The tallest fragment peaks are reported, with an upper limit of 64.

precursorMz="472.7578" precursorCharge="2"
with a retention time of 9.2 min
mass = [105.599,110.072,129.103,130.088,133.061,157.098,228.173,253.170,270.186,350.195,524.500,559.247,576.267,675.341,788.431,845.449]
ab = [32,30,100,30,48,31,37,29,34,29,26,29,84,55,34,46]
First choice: VGIVKGEEN
Probability correct: 99%
Could also be: nothing close
PTMs: none
Elemental formula: C40H69N11O15
Calculated monoisotopic mass: 943.4975 Da
Mass error: +3.8 ppm
Bonds covered: 5 of 8
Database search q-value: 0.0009
Species: Saccharomyces cerevisiae
Peak identities: a2 (129.103); y1 (133.061); b2 (157.098); internal VK (228.173); b3 (270.186); y5-NH3 (559.247); y5 (576.267); y6 (675.341); y7 (788.431); y8 (845.449)

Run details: Sample from Saccharomyces cerevisiae. The digest was prepared with trypsin. The technique used to fragment the peptides was HCD.